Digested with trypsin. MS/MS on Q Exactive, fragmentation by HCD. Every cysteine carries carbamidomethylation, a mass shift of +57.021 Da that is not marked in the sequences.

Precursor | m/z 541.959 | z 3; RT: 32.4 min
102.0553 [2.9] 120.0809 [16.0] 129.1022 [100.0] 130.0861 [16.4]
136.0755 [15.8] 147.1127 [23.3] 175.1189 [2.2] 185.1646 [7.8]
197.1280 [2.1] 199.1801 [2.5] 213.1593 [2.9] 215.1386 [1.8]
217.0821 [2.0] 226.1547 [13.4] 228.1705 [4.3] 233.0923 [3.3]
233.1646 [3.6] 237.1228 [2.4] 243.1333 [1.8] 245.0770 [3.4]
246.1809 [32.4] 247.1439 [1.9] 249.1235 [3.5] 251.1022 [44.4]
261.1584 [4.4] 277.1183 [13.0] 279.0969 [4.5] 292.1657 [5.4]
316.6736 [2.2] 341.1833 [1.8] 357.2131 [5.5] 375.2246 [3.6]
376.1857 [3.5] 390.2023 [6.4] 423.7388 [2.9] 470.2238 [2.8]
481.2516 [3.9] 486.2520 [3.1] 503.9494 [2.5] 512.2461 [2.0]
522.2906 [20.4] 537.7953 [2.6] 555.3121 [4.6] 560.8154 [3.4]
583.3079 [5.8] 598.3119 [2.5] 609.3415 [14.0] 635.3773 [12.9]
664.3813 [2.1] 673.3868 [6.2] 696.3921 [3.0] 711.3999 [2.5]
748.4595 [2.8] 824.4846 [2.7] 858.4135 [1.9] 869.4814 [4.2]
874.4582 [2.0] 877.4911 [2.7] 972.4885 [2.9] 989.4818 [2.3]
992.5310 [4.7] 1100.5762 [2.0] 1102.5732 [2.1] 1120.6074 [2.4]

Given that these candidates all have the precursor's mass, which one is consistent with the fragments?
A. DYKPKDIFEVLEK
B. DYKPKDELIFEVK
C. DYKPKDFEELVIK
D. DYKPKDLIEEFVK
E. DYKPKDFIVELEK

DYKPKDELIFEVK, candidate B. Series b and y, matched ions: 9 for A, 15 for B, 10 for C, 13 for D and 9 for E.

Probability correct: 99%
Ion assignments: 147.1127 [y1 +K] | 246.1809 [y2 +V] | 375.2246 [y3 +E] | 522.2906 [y4 +F] | 635.3773 [y5 +I] | 748.4595 [y6 +L] | 877.4911 [y7 +E] | 992.5310 [y8 +D] | 560.8154 [y9²⁺ +K] | 609.3415 [y10²⁺ +P] | 673.3868 [y11²⁺ +K] | 279.0969 [b2 +DY] | 316.6736 [b5²⁺ +KPK] | 989.4818 [b8 +DEL] | 1102.5732 [b9 +I] | 129.1022 [y1-H2O] | 130.0861 [y1-NH3] | 228.1705 [y2-H2O] | 357.2131 [y3-H2O] | 664.3813 [y11-H2O²⁺] | 486.2520 [b8-H2O²⁺] | 251.1022 [a2] | 215.1386 [int EL-CO] | 217.0821 [int DE-CO] | 226.1547 [int KP] | 233.1646 [int IF-CO] | 243.1333 [int EL] | 245.0770 [int DE] | 249.1235 [int FE-CO] | 261.1584 [int IF] | 277.1183 [int FE] | 292.1657 [int YK] | 341.1833 [int PKD] | 376.1857 [int FEV] | 390.2023 [int IFE] | 470.2238 [int PKDE] | 583.3079 [int PKDEL] | 696.3921 [int PKDELI] | 102.0553 [immonium E] | 120.0809 [immonium F] | 136.0755 [immonium Y]